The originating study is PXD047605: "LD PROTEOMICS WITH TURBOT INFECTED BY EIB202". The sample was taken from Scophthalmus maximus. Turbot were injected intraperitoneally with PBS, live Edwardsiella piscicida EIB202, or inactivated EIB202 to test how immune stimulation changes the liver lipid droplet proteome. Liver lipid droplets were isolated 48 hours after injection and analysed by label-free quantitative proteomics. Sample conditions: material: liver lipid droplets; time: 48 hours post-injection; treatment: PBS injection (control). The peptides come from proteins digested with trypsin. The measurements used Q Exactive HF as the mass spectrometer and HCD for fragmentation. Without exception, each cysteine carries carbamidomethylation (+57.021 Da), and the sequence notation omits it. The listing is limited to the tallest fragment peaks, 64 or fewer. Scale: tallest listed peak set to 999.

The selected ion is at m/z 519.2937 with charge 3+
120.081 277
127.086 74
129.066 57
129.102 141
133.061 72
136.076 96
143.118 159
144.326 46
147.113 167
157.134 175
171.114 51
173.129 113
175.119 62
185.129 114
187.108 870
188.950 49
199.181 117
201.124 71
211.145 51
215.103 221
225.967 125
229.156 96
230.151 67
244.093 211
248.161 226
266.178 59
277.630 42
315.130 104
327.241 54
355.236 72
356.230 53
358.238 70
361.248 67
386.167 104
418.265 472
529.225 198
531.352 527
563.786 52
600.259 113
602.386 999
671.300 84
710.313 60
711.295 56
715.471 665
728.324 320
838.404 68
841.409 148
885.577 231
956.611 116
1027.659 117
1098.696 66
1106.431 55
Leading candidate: DVDQAAAGLLALGLTK
Assignment confidence: secure
Modified residues: none | Elemental formula: C68H118N18O23 | Calculated mass: 1554.8617 Da | Share of listed intensity explained: 83% | Residues whose order the peaks leave open: D1-V2, D3-Q4
Annotation: 147.113 y1, 248.161 y2, 361.248 y3, 418.265 y4, 531.352 y5, 266.178 y5^2, 602.386 y6, 715.471 y7, 358.238 y7^2, 885.577 y9, 956.611 y10, 1027.659 y11, 1098.696 y12, 215.103 b2, 529.225 b5, 600.259 b6, 671.300 b7, 728.324 b8, 841.409 b9, 129.102 y1-18, 230.151 y2-18, 201.124 y4-17^2, 710.313 b8-18, 711.295 b8-17, 187.108 a2, 129.066 int(AG), 143.118 int(GL-28), 157.134 int(LA-28), 171.114 int(GL), 185.129 int(LA), 244.093 int(DQ), 315.130 int(DQA), 355.236 int(AGLL), 386.167 int(DQAA)